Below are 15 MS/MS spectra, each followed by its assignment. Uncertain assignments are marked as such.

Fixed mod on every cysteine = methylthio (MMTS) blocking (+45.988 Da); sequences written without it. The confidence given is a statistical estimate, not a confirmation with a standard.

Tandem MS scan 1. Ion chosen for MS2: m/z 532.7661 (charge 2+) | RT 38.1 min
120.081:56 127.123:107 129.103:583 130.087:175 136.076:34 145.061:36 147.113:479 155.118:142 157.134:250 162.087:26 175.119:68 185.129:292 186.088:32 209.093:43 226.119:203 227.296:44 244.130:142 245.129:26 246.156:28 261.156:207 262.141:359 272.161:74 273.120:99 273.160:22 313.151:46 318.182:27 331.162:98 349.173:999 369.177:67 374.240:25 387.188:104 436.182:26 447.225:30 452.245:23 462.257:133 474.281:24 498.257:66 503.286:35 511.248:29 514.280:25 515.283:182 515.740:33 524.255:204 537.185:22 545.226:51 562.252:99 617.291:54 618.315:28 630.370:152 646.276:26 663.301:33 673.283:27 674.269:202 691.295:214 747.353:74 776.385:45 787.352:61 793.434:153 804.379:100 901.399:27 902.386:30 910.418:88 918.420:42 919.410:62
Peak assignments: y1 147.113 | y2 261.156 | y3 374.240 | y4 503.286 | y5 618.315 | y6 747.353 | y7 910.418 | b1 155.118 | b2 318.182 | b3 447.225 | b4 562.252 | b5 691.295 | b6 804.379 | b7 918.420 | y1-H2O 129.103 | y1-NH3 130.087 | y2-NH3 244.130 | b4-NH3 545.226 | b5-H2O 673.283 | b5-NH3 674.269 | b6-NH3 787.352 | b7-NH3 901.399 | a1 127.123 | a5 663.301 | a6 776.385 | p-NH3^2+ 524.255 | int. YEDE 537.185 | immonium Y 136.076
Peptide: [Delta:H(2)C(2)]-KYEDEINK
How sure: 90%
Other candidates: none
Bonds covered: 7 of 7
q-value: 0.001
Residues the ladder does not order: none

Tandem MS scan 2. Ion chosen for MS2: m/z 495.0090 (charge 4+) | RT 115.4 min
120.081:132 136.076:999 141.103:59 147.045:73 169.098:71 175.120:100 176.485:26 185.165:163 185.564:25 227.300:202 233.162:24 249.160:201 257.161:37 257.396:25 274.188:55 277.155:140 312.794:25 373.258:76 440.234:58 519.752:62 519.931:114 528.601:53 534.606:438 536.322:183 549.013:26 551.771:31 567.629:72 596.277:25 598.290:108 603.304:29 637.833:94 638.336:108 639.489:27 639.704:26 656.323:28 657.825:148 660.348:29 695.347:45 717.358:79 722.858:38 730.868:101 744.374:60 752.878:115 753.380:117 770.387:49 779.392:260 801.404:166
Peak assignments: y1 175.120 | y2 274.188 | y3 373.258 | y4 536.322 | y12^2+ 717.358 | y13^2+ 752.878 | y14^2+ 801.404 | b2 277.155 | y2-NH3 257.161 | y13-NH3^2+ 744.374 | a2 249.160 | int. PA-CO 141.103 | int. PA 169.098 | immonium F 120.081 | immonium Y 136.076 | y13^2+ isotope 753.380
Peptide: YLVPADLTVGQFVYVVR with a calcium ion in place of two protons (+37.947 Da) (unlocalised)
How sure: 90%
Other candidates: none

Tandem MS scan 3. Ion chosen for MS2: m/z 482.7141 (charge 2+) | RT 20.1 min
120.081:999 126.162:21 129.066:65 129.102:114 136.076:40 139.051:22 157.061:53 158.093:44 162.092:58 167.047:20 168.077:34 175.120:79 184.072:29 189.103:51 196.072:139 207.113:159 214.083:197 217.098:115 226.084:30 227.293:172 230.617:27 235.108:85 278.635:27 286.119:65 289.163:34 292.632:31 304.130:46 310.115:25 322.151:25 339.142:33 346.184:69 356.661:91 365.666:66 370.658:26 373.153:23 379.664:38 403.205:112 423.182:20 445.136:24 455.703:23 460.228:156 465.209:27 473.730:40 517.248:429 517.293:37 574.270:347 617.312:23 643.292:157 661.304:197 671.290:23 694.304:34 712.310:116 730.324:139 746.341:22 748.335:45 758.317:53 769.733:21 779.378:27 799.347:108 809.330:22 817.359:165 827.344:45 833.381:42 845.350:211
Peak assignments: y1 175.120 | y3 289.163 | y4 346.184 | y5 403.205 | y6 460.228 | y6^2+ 230.617 | y7 517.248 | y8 574.270 | y9 661.304 | y10 730.324 | y10^2+ 365.666 | y11 817.359 | b2 235.108 | b3 304.130 | y1-NH3 158.093 | y9-H2O 643.292 | y9-H2O^2+ 322.151 | y10-H2O 712.310 | y10-H2O^2+ 356.661 | y11-H2O 799.347 | b2-H2O 217.098 | b3-H2O 286.119 | b4-H2O 373.153 | a2 207.113 | int. SS[Dehydrated]-CO 129.066 | int. SS[Dehydrated]-H2O 139.051 | int. SS[Dehydrated] 157.061 | int. S[Dehydrated]SG-H2O 196.072 | int. S[Dehydrated]SG 214.083 | immonium F 120.081
Peptide: FSS[Dehydrated]SGGGGGGGR
How sure: 70%
Other candidates: FSSS[Dehydrated]GGGGGGGR (confidence 15%)
The peaks do not settle the modification site.

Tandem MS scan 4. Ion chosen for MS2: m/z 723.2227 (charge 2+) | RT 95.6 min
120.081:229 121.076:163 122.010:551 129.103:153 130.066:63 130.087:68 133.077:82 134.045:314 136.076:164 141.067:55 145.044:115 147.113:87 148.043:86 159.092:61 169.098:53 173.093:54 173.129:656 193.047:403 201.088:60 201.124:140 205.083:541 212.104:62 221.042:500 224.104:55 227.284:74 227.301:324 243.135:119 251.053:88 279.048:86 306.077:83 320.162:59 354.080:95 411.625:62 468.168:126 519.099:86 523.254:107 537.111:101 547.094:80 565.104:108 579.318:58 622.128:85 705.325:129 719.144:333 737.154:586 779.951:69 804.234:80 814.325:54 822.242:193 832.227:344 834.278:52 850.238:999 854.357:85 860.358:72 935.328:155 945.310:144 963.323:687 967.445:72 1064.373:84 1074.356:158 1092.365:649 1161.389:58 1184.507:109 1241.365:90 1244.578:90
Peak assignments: y1 134.045 | y2 205.083 | y3 354.080 | b2 279.048 | b4 565.104 | b5 622.128 | b6 737.154 | b7 850.238 | b8 963.323 | b9 1092.365 | b10 1241.365 | b4-H2O 547.094 | b6-H2O 719.144 | b7-H2O 832.227 | b8-H2O 945.310 | b9-H2O 1074.356 | a2 251.053 | a4 537.111 | a7 822.242 | a8 935.328 | a9 1064.373 | int. CA-CO 193.047 | int. CA 221.042 | int. LE 243.135
Peptide: ECCHGDLLECAD
How sure: 99%
Other candidates: none
Bonds covered: 9 of 11
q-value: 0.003
Residues the ladder does not order: E1-C2, C3-H4

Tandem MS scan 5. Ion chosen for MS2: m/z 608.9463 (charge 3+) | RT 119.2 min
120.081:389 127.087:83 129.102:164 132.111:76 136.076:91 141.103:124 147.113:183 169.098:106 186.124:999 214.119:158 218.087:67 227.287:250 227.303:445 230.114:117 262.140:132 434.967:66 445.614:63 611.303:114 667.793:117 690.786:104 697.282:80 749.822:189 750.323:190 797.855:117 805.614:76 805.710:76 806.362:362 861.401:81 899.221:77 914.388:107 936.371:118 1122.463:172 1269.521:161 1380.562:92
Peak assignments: y1 147.113 | y2 262.140 | y5 611.303 | y8 936.371 | y9 1122.463 | y10 1269.521 | y12^2+ 749.822 | y13^2+ 806.362 | b2 214.119 | y1-H2O 129.102 | y11-NH3 1380.562 | y11-NH3^2+ 690.786 | y13-NH3^2+ 797.855 | a2 186.124 | int. TQ 230.114 | immonium F 120.081 | y12^2+ isotope 750.323
Peptide: NVLTQFWGMDFTTDK and a sodium ion in place of a proton (+21.982 Da), position not fixed by the fragments
How sure: 90%
Other candidates: none

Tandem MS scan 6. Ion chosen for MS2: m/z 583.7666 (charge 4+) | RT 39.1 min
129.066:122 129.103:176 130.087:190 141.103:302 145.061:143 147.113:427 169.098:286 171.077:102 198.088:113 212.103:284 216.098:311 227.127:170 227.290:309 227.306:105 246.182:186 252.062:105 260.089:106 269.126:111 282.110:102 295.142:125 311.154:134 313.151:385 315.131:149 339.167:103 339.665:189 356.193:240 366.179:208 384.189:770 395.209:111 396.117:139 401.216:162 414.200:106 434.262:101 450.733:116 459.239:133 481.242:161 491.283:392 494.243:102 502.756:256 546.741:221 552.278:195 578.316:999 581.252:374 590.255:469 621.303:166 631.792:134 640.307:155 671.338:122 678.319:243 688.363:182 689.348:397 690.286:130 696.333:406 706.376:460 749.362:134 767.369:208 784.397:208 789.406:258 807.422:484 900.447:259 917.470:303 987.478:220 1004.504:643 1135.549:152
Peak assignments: none made
Peptide: none found

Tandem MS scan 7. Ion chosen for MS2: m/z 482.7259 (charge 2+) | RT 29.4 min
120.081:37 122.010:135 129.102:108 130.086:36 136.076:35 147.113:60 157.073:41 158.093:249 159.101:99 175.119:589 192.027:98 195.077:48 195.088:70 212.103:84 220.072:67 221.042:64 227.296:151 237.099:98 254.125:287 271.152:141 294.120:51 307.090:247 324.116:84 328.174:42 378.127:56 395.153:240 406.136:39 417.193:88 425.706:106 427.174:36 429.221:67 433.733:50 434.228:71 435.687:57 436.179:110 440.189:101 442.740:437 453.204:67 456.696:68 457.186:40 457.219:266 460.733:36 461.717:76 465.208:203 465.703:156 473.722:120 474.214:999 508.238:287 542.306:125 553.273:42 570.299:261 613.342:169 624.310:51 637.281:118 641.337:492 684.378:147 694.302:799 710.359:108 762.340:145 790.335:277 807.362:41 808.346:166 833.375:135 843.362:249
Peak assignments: y1 175.119 | y2 324.116 | y3 395.153 | y4 508.238 | y5 637.281 | y6 694.302 | y7^2+ 425.706 | b2 271.152 | b3 328.174 | b4 457.219 | b5 570.299 | b6 641.337 | b7 790.335 | y1-NH3 158.093 | y2-NH3 307.090 | y3-NH3 378.127 | y7-NH3 833.375 | y7-NH3^2+ 417.193 | b2-NH3 254.125 | b4-NH3 440.189 | b5-NH3 553.273 | b6-NH3 624.310 | a4 429.221 | a5 542.306 | a6 613.342 | a7 762.340 | p-H2O^2+ 473.722 | p-NH3^2+ 474.214 | int. AC 221.042
Peptide: NRGEIACR
How sure: 99%
Other candidates: none
Bonds covered: 7 of 7
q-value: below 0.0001
Residues the ladder does not order: none

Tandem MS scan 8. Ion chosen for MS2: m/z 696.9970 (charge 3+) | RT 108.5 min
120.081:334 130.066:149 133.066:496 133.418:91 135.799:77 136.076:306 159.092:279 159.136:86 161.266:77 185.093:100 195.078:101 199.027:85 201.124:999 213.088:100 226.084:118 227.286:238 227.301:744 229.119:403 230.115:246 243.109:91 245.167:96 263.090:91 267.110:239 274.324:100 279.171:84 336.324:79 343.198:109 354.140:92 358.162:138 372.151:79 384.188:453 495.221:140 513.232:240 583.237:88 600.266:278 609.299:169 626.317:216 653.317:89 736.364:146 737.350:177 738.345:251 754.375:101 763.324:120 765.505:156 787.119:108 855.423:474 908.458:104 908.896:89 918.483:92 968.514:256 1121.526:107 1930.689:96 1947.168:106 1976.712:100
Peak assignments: y3 384.188 | y4 513.232 | y5 626.317 | y6 754.375 | y7 855.423 | y8 968.514 | b2 229.119 | b3 358.162 | b5 600.266 | b6 763.324 | y4-H2O 495.221 | y6-H2O 736.364 | y6-NH3 737.350 | b5-NH3 583.237 | a2 201.124 | int. TQ 230.115 | int. NQ 243.109 | int. EH 267.110 | int. TQI 343.198 | int. ENQ-H2O 354.140 | int. ENQ 372.151 | immonium Y 136.076
Peptide: DIENQYETQITQIEHEV
How sure: 99%
Other candidates: none
Bonds covered: 10 of 16
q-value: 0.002
Residues the ladder does not order: D1-I2, N4-Q5, E7-Q9, H15-V17

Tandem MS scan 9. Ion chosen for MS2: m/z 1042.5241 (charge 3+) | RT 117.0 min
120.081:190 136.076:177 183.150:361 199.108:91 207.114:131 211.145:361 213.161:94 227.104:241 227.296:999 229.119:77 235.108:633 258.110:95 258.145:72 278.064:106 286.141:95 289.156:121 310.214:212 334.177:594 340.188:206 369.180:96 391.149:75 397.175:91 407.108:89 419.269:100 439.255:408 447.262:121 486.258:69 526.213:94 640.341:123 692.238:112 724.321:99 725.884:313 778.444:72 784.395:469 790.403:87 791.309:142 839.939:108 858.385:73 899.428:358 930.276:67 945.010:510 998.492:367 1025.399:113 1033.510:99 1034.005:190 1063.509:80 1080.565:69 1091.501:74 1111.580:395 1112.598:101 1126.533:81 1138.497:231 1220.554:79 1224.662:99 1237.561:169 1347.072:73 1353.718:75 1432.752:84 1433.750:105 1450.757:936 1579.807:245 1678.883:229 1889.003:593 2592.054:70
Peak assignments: y5 640.341 | y7 784.395 | y8 899.428 | y9 998.492 | y10 1111.580 | y11 1224.662 | y12 1353.718 | y13 1450.757 | y13^2+ 725.884 | y14 1579.807 | y14^2+ 790.403 | y15 1678.883 | y15^2+ 839.939 | y17 1889.003 | y17^2+ 945.010 | b2 235.108 | b3 334.177 | b4 447.262 | b6 724.321 | b9 1025.399 | b10 1138.497 | b11 1237.561 | y2-NH3 258.145 | y4-NH3 486.258 | y13-H2O 1432.752 | y13-NH3 1433.750 | a2 207.114 | a4 419.269 | int. PI-CO 183.150 | int. EP-CO 199.108 | int. PI 211.145 | int. VI 213.161 | int. EP 227.104 | int. VE 229.119 | int. QE 258.110 | int. CQ 278.064 | int. N[Deamidated]GL 286.141 | int. LVP 310.214 | int. PEI 340.188 | int. ICQ 391.149 | int. CQE 407.108 | int. PIVE 439.255 | immonium Y 136.076
Peptide: YAVICQEN[Deamidated]GLVPIVEPEILVDGSHDIQK
How sure: 90%
Other candidates: none
Bonds covered: 17 of 27
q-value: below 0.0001
Residues the ladder does not order: Y1-A2, C5-Q6, E7-G9, P12-I13, G22-S23, H24-K28

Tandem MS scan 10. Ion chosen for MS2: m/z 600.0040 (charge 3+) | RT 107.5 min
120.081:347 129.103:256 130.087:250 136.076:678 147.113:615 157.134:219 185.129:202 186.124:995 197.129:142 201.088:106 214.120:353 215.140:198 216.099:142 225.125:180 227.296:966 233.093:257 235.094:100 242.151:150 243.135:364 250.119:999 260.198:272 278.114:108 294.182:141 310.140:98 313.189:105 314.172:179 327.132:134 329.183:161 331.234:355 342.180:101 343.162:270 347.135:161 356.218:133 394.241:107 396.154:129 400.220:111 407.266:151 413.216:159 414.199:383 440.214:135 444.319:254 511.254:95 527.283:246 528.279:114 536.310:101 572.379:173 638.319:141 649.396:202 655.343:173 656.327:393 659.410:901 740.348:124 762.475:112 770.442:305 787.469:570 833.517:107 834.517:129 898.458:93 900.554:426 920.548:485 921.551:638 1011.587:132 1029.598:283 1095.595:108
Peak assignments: y1 147.113 | y2 260.198 | y3 331.234 | y4 444.319 | y5 572.379 | y6 659.410 | y7 787.469 | y7^2+ 394.241 | y8 900.554 | y9 1029.598 | b2 214.120 | b3 343.162 | b4 414.199 | b5 527.283 | b6 656.327 | b8 898.458 | y1-H2O 129.103 | y1-NH3 130.087 | y7-NH3 770.442 | y9-H2O 1011.587 | b6-H2O 638.319 | a2 186.124 | int. AL-CO 157.134 | int. AL 185.129 | int. Q[Deamidated]A 201.088 | int. LE-CO 215.140 | int. QS 216.099 | int. LE-H2O 225.125 | int. LQ 242.151 | int. LE 243.135 | int. QLA 313.189 | int. Q[Deamidated]AL 314.172 | int. LQS 329.183 | int. LEI 356.218 | int. SQLA 400.220
Peptide: NVQ[Deamidated]ALEIELQSQLALK
How sure: 90%
Other candidates: N[Deamidated]VQALEIELQSQLALK (confidence 10%)
The peaks do not settle the modification site.
Bonds covered: 14 of 15
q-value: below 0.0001
Residues the ladder does not order: N1-V2

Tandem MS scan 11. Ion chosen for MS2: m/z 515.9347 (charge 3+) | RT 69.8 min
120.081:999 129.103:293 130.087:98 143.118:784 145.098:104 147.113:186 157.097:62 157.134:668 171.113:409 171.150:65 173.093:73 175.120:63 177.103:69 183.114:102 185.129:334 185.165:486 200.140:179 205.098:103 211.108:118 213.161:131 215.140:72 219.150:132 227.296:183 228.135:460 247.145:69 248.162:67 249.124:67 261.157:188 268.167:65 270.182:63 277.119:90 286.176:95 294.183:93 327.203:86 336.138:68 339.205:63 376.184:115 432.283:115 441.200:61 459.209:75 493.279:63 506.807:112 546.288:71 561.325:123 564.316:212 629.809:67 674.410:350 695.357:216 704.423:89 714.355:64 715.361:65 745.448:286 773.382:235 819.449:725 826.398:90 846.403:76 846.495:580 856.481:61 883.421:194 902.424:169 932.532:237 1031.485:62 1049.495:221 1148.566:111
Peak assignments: y1 147.113 | y2 261.157 | y3 376.184 | y5 546.288 | y8 773.382 | y9 902.424 | y10 1049.495 | y11 1148.566 | b2 171.113 | b3 270.182 | y1-H2O 129.103 | y1-NH3 130.087 | y10-H2O 1031.485 | y12-H2O^2+ 629.809 | a2 143.118 | int. VVQ 327.203 | immonium F 120.081
Peptide: AVVQVFEGT[Dehydrated]SGIDNK
How sure: 50%
Other candidates: AVVQVFEGTS[Dehydrated]GIDNK (confidence 35%)
The peaks do not settle the modification site.

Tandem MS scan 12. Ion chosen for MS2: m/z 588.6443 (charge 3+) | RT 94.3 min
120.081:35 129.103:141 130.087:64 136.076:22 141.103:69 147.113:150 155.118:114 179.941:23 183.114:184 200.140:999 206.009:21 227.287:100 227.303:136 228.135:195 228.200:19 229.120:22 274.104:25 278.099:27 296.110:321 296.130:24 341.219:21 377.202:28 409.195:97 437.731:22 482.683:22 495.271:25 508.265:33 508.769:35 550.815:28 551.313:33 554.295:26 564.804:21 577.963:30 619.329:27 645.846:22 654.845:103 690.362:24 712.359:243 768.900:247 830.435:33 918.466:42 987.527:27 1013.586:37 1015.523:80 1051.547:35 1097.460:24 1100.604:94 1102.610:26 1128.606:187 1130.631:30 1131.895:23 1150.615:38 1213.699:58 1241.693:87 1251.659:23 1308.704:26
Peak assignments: y1 147.113 | y2 296.110 | y3 409.195 | y5 619.329 | y8 1051.547 | y9 1150.615 | y10 1251.659 | y11^2+ 654.845 | y12^2+ 712.359 | y13^2+ 768.900 | b2 228.135 | b3 341.219 | y1-H2O 129.103 | y1-NH3 130.087 | y2-H2O 278.099 | y11-H2O^2+ 645.846 | a2 200.140 | int. LN[Deamidated] 229.120 | int. N[Deamidated]GT 274.104 | immonium F 120.081
Peptide: NILN[Deamidated]GTVFREPIICK
How sure: 90%
Other candidates: none
Bonds covered: 10 of 14
Residues the ladder does not order: N1-I2, F8-E10, P11-I12

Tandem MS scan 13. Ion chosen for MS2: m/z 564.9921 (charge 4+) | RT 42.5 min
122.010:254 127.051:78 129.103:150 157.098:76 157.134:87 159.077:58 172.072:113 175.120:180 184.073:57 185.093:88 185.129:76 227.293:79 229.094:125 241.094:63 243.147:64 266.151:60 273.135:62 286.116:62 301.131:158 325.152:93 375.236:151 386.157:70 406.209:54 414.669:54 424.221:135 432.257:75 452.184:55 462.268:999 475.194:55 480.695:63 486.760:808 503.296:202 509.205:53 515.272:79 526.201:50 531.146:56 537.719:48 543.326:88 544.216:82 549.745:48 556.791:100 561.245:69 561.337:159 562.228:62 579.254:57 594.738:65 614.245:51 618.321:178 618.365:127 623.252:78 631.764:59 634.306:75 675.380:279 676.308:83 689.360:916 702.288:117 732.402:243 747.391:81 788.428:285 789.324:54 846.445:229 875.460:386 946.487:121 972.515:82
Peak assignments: y1 175.120 | y3 375.236 | y4 462.268 | y5 561.337 | y6 618.365 | y7 675.380 | y8 732.402 | y10 846.445 | b2 301.131 | b4 475.194 | b5 562.228 | b15^2+ 631.764 | y5-H2O 543.326 | b4-H2O^2+ 229.094 | b5-H2O 544.216 | b6-NH3 702.288 | b7-NH3 789.324 | b9-NH3^2+ 452.184 | b10-NH3^2+ 480.695 | b11-NH3^2+ 509.205 | b12-NH3^2+ 537.719 | b14-NH3^2+ 594.738 | b15-NH3^2+ 623.252 | a2 273.135 | int. GGG 172.072
Peptide: HYSSSR[Deamidated]SGGGGGGGGCGGGGGVSSLR
How sure: 40%
Other candidates: none

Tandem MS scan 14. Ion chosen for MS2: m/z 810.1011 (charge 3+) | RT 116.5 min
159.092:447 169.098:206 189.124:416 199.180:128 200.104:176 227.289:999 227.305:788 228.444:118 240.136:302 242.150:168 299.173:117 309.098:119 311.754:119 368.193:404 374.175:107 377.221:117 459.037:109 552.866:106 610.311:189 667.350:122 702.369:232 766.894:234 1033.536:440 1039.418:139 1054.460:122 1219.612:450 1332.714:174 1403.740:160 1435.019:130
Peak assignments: y2 189.124 | b2 242.150 | b9 1033.536 | b10 1219.612 | b10^2+ 610.311 | b11 1332.714 | b12 1403.740 | b12^2+ 702.369 | b13^2+ 766.894 | y3-H2O 299.173 | int. PAA 240.136 | int. PAAQ 368.193 | immonium W 159.092
Peptide: LQVEHPVTEWIAEINLPAAQVA
How sure: 90%
Other candidates: none
Bonds covered: 7 of 21
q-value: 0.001
Residues the ladder does not order: L1-Q2, V3-E9, I14-Q20, V21-A22

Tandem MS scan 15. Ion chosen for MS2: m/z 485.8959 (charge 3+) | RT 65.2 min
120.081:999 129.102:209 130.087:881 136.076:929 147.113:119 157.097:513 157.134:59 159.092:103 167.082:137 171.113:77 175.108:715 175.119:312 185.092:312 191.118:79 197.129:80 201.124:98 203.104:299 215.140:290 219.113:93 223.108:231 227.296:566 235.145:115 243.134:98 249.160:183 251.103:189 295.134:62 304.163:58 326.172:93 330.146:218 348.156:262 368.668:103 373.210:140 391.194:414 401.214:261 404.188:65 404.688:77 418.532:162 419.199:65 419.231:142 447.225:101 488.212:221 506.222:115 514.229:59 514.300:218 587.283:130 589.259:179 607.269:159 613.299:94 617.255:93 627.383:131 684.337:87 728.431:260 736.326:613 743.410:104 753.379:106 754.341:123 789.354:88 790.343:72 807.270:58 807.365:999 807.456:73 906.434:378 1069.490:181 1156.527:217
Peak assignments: none made
Peptide: not identified

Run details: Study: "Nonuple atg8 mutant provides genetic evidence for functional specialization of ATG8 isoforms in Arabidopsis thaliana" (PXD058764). Sample origin: Arabidopsis thaliana. Sample conditions: strain: Col-0; material: seedlings, 7-day-old; extract: streptavidin pull-down of biotinylated proteins, on-bead trypsin digest. Proteins were cut into peptides with trypsin. Instrument: Orbitrap Exploris 480, HCD.